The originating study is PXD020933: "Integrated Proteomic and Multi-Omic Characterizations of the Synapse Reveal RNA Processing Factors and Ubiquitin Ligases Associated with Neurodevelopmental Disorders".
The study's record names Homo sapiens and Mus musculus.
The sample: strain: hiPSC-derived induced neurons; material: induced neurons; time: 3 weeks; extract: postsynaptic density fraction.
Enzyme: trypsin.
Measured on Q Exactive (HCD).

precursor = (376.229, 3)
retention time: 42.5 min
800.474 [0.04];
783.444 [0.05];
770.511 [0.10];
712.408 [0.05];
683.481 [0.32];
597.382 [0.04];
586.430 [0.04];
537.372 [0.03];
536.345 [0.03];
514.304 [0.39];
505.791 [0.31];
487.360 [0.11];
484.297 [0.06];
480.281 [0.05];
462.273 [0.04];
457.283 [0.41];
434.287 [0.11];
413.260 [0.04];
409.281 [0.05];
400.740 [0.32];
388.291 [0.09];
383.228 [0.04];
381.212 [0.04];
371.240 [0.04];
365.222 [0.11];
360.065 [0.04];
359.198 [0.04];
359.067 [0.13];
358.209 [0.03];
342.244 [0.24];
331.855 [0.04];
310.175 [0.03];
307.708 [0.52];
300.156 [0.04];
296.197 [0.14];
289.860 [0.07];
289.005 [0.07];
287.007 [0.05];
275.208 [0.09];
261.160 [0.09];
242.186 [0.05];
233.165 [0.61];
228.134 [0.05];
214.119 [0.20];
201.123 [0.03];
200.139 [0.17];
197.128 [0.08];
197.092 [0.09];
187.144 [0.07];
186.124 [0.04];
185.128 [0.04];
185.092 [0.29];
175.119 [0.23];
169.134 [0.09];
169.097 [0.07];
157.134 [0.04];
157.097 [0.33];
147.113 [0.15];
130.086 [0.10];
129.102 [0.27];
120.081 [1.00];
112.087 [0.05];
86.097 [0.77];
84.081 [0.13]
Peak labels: 175.119 y1 +R, 307.708 y5^2, 365.222 y6^2 +D, 800.474 y7 +A, 400.740 y7^2, 457.283 y8^2 +I, 514.304 y9^2 +N, 214.119 b2 +VN, 413.260 y3-NH3, 484.297 y4-NH3, 597.382 y5-NH3, 712.408 y6-NH3, 783.444 y7-NH3, 505.791 y9-NH3^2, 197.092 b2-NH3, 310.175 b3-NH3, 381.212 b4-NH3, 186.124 a2, 300.156 internal IAD, 86.097 L/I immonium, 112.087 R-NH3 immonium
Peptide candidates:
* VNIADLAVRR	99%
Calculated monoisotopic mass: 1125.6618 Da
Share of listed intensity explained: 40%
Backbone bonds with an ion: 6 of 9
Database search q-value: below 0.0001
Protein match: Contactin-associated protein 1 (CNTNAP1, P78357)
Precursor neutral mass: 1125.665 Da
Likely co-fragmented peptide: FLPSPVVIKK, 3+, precursor 376.58. Ions: 147.113 y1, 261.160 b2, 275.208 y2, 388.291 y3, 487.360 y4, 586.430 y5, 683.481 y6, 770.511 y7